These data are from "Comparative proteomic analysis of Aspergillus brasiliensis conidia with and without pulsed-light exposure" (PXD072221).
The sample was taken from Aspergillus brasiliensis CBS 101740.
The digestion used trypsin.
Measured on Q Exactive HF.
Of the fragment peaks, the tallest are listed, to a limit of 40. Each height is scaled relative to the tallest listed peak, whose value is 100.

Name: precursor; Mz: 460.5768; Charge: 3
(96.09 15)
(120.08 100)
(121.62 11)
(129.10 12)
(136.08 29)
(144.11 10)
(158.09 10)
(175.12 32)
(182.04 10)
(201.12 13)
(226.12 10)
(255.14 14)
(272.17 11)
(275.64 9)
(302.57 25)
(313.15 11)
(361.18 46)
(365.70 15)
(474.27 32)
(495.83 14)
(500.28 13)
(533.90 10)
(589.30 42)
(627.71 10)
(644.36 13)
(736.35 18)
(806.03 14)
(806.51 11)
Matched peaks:
175.12: y1
361.18: y3
474.27: y4
589.30: y5
736.35: y6
644.36: b6
158.09: y1-NH3
313.15: b3-H2O
201.12: internal LS
120.08: immonium F
ID: SDKLSLFDLGER (0.90)
Modified residues: none
Calculated monoisotopic mass: 1378.7092 Da
Precursor error: -0.5 ppm
Explained intensity: 57%
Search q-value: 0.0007
Species: Aspergillus brasiliensis
Neutral mass: 1378.709 Da
Residues the ladder does not order: S1-L6, G10-E11